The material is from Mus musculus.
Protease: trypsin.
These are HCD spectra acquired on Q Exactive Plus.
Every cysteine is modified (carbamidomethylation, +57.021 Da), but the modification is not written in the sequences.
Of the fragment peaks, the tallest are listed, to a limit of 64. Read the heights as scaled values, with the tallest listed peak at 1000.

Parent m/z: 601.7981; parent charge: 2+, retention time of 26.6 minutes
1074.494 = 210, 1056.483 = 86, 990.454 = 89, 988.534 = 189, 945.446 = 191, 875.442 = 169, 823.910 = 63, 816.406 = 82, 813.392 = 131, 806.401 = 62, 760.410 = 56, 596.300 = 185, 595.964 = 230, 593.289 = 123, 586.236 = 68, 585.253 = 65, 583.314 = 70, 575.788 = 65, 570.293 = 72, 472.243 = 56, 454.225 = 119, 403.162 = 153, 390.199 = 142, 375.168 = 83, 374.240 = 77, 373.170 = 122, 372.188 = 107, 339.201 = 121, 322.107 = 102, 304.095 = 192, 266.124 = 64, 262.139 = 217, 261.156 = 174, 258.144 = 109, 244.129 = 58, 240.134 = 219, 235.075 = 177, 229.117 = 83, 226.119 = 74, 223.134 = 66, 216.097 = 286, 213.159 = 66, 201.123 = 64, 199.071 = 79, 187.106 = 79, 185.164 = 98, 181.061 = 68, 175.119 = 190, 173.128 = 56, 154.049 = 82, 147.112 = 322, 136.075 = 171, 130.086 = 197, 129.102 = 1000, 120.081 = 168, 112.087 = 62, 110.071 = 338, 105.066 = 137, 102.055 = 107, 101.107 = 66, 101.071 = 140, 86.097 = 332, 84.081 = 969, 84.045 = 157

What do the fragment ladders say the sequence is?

Precursor m/z 601.7981 at 2+ works out to 1201.582 Da neutral mass.

With water plus a proton (19.018) as the starting point, the y ladder from the C-terminus reads:
y1 147.112: +128.094 = K
y2 262.139: +115.027 = D
y3 390.199: +128.060 = Q
y ion 816.406: +426.207 = a gap (residues unknown)
y ion 945.446: +129.040 = E
y ion 1074.494: +129.048 = E
Gap between the last y ion and the whole peptide (MH+): 128.09 = K

b series, N-terminal residue first, counted from a proton (1.007):
b2 258.144: +257.137 = a gap that could be E + K, or R + T
b ion 813.392: +555.248 = a gap (residues unknown)
b ion 1056.483: +243.091 = a gap that could be D + Q, or E + N, or G + W
Interval from the last b ion to the full peptide (MH+ less H2O): 128.10 = K

Sequence with mass gaps: KEE(426.207 Da)QDK.

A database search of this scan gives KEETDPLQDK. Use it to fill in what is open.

The gap of 426.207 is TDPL, calculated 426.211.
The whole peptide comes to 1201.583 Da, against 1201.582 measured.

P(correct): 0.99
Fragment ions:
mz,ion
84.045,immonium E-H2O
84.081,immonium K-NH3
86.097,immonium L/I
101.071,immonium Q
101.107,a1
102.055,immonium E
129.102,y1-H2O
130.086,y1-NH3
147.112,y1
240.134,b2-H2O
244.129,y2-H2O
258.144,b2
262.139,y2
339.201,int(PLQ)
372.188,y3-H2O
373.170,y3-NH3
390.199,y3
454.225,int(DPLQ)
583.314,y5-NH3
585.253,b5-H2O
586.236,b5-NH3
593.289,p-NH3^2
813.392,b7
816.406,y7
945.446,y8
1056.483,b9
1074.494,y9